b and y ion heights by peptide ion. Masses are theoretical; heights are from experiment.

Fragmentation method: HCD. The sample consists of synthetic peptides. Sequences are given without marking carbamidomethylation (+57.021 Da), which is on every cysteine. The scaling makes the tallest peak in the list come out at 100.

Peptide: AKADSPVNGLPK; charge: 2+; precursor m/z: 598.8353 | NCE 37
147.113   16 [y1]
200.139   34 [b2]
244.166   100 [y2]
271.176   12 [b3]
285.648   1 [b6^2+]
357.250   5 [y3]
362.721   1 [y7^2+]
386.203   8 [b4]
414.271   10 [y4]
420.714   2 [b9^2+]
473.235   5 [b5]
528.314   13 [y5]
563.317   8 [y11^2+]
627.382   2 [y6]
669.357   3 [b7]
724.435   20 [y7]
783.400   2 [b8]
811.467   20 [y8]
840.421   7 [b9]
926.494   18 [y9]
953.505   5 [b10]
997.531   36 [y10]

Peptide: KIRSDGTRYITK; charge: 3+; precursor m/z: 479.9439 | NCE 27
147.113   38 [y1]
248.160   15 [y2]
419.743   77 [y7^2+]
539.294   8 [b9^2+]
595.836   46 [b10^2+]
600.346   46 [b5]
646.359   100 [b11^2+]
655.365   69 [y11^2+]

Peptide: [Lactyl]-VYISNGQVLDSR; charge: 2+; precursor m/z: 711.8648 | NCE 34
172.097   3 [b1]
175.119   24 [y1]
262.151   48 [y2]
335.160   55 [b2]
377.178   9 [y3]
448.244   9 [b3]
490.262   9 [y4]
535.276   3 [b4]
589.330   13 [y5]
717.389   3 [y6]
774.410   24 [y7]
888.453   27 [y8]
975.485   100 [y9]
1088.569   20 [y10]
1251.633   4 [y11]

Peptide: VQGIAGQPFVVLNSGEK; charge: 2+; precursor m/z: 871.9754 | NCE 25
147.113   2 [y1]
228.134   43 [b2]
285.156   48 [b3]
333.177   3 [y3]
398.240   30 [b4]
420.209   6 [y4]
469.277   15 [b5]
526.298   9 [b6]
534.252   13 [y5]
545.301   3 [y10^2+]
609.330   5 [y11^2+]
647.336   19 [y6]
654.357   37 [b7]
673.359   1 [y13^2+]
729.901   1 [y14^2+]
746.404   19 [y7]
758.412   7 [y15^2+]
822.441   5 [y16^2+]
845.473   6 [y8]
898.478   2 [b9]
992.541   3 [y9]
997.547   4 [b10]
1089.594   100 [y10]
1096.615   3 [b11]
1209.699   1 [b12]
1217.652   7 [y11]
1274.674   32 [y12]
1345.711   38 [y13]
1458.795   2 [y14]
1515.817   15 [y15]

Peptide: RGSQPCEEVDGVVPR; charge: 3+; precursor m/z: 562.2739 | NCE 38
175.119   11 [y1]
214.130   2 [b2]
215.114   2 [b4^2+]
263.640   4 [b5^2+]
272.172   25 [y2]
301.162   6 [b3]
343.656   1 [b6^2+]
371.240   21 [y3]
408.177   3 [b7^2+]
429.220   100 [b4]
470.309   8 [y4]
472.698   4 [b8^2+]
526.273   4 [b5]
527.330   84 [y5]
642.357   72 [y6]
686.304   16 [b6]
741.425   22 [y7]
815.346   24 [b7]
870.468   11 [y8]
944.389   34 [b8]
999.511   8 [y9]
1043.458   1 [b9]
1158.484   2 [b10]
1159.541   2 [y10]
1215.506   3 [b11]

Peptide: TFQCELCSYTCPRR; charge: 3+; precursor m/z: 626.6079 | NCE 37
175.119   31 [y1]
249.123   17 [b2]
345.179   3 [y5^2+]
377.182   2 [b3]
426.711   6 [y6^2+]
428.273   9 [y3]
470.227   19 [y7^2+]
550.242   49 [y8^2+]
588.303   3 [y4]
606.784   42 [y9^2+]
671.306   33 [y10^2+]
689.351   3 [y5]
751.321   100 [y11^2+]
815.350   62 [y12^2+]
888.884   9 [y13^2+]
939.447   6 [y7]
1099.477   5 [y8]

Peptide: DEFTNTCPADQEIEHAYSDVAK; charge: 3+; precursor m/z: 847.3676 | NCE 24
147.113   2 [y1]
218.150   3 [y2]
245.077   46 [b2]
317.218   6 [y3]
392.145   18 [b3]
445.722   1 [y8^2+]
493.193   13 [b4]
519.277   2 [y5]
566.785   2 [y10^2+]
607.236   4 [b5]
682.341   4 [y6]
695.336   3 [y12^2+]
708.284   10 [b6]
752.849   4 [y13^2+]
753.378   4 [y7]
788.368   2 [y14^2+]
836.894   100 [y15^2+]
868.314   3 [b7]
890.437   5 [y8]
916.910   51 [y16^2+]
967.433   35 [y17^2+]
1019.479   4 [y9]
1024.455   41 [y18^2+]
1074.979   36 [y19^2+]
1132.563   1 [y10]
1148.513   10 [y20^2+]
1261.606   2 [y11]
1389.664   2 [y12]
1672.781   3 [y15]

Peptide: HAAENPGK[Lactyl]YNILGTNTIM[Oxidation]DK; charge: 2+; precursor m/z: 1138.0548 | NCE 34
147.113   9 [y1]
209.103   100 [b2]
262.140   7 [y2]
280.140   28 [b3]
409.175   69 [y3]
409.183   69 [b4]
522.259   14 [y4]
523.226   67 [b5]
620.279   6 [b6]
623.307   11 [y5]
634.307   13 [b11^2+]
677.300   10 [b7]
737.350   6 [y6]
838.398   6 [y7]
877.416   33 [b8]
877.429   33 [b16^2+]
895.419   28 [y8]
1008.503   21 [y9]
1040.480   17 [b9]
1121.587   4 [y10]
1154.522   17 [b10]
1235.630   6 [y11]
1267.607   21 [b11]
1380.691   19 [b12]
1398.693   10 [y12]
1437.712   4 [b13]
1538.760   3 [b14]
1652.803   3 [b15]
1752.884   12 [y15]
1753.850   12 [b16]

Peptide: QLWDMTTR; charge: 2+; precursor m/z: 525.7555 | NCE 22
175.119   8 [y1]
242.150   34 [b2]
276.167   17 [y2]
377.214   49 [y3]
405.184   52 [y6^2+]
428.229   6 [b3]
461.726   3 [y7^2+]
508.255   63 [y4]
543.256   2 [b4]
623.282   90 [y5]
809.361   100 [y6]
922.445   6 [y7]

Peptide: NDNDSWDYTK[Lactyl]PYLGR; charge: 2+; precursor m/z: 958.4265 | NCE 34
175.119   13 [y1]
230.077   19 [b2]
232.140   20 [y2]
344.120   4 [b3]
345.224   8 [y3]
459.147   6 [b4]
508.288   3 [y4]
546.179   4 [b5]
605.341   100 [y5]
805.457   20 [y6]
847.285   2 [b7]
906.504   27 [y7]
1069.568   37 [y8]
1184.595   44 [y9]
1370.674   21 [y10]
1457.706   14 [y11]
1572.733   6 [y12]

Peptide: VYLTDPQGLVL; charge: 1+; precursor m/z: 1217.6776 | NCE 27
263.139   8 [b2]
376.223   6 [b3]
477.271   4 [b4]
529.334   1 [y5]
592.298   12 [b5]
626.387   100 [y6]
689.350   2 [b6]
741.414   8 [y7]
817.409   12 [b7]
842.462   3 [y8]
874.430   22 [b8]
955.546   4 [y9]
987.515   52 [b9]
1086.583   29 [b10]

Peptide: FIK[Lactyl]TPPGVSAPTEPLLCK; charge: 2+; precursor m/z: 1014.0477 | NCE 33
147.113   19 [y1]
261.160   20 [b2]
461.276   100 [b3]
562.324   19 [b4]